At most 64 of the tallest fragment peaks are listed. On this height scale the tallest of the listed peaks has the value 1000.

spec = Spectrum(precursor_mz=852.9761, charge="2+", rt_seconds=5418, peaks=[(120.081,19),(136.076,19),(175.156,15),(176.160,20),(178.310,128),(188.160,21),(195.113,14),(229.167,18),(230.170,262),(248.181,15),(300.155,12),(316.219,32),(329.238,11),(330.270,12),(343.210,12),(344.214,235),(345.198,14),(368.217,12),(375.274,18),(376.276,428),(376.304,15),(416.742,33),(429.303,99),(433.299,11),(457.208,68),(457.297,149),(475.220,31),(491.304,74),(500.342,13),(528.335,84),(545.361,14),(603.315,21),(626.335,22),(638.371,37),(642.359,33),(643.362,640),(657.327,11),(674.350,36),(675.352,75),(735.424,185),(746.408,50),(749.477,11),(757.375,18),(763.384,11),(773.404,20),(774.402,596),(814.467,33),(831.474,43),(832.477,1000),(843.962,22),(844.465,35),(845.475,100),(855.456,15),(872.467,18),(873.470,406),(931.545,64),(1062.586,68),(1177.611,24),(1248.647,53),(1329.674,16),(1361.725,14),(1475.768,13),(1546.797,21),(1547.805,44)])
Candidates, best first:
* [TMT6plex]-NIAN[Deamidated]MVPPFDK[TMT6plex] (almost certain)
PTMs: a TMT 6/10/11-plex tag on the N-terminus, deamidation on N4 and a TMT 6/10/11-plex tag on K11; Calculated monoisotopic mass: 1703.9322 Da; Precursor error: +3.2 ppm; Intensity explained: 87%; Bonds covered: 10 of 10; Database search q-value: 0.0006; Order not shown by the fragments: none
Marked peaks: 832.477 [y5], 643.362 [b4], 774.402 [b5], 376.276 [y1], 873.470 [b6], 230.170 [tag ion], 344.214 [b1], 735.424 [y4], 457.297 [b2], 845.475 [a6], 429.303 [a2], 528.335 [b3], 491.304 [y2], 457.208 [internal PPFD], 1062.586 [y7], 931.545 [y6], 1248.647 [y9], 746.408 [a5], 638.371 [y3], 844.465 [precursor-17(2+)], 814.467 [y5-18], 416.742 [y5(2+)], 316.219 [a1], 1177.611 [y8], 626.335 [b4-17], 843.962 [precursor-18(2+)], 120.081 [Imm-F], 757.375 [b5-17], 1329.674 [b10], 855.456 [b6-18], 1361.725 [y10], 195.113 [internal PP], 500.342 [a3], 300.155 [internal IAN[Deamidated]]

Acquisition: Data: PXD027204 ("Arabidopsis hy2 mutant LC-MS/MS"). Source organism: Arabidopsis thaliana. Proteins were digested with trypsin. Precursors were fragmented using HCD; instrument: Orbitrap Fusion Lumos.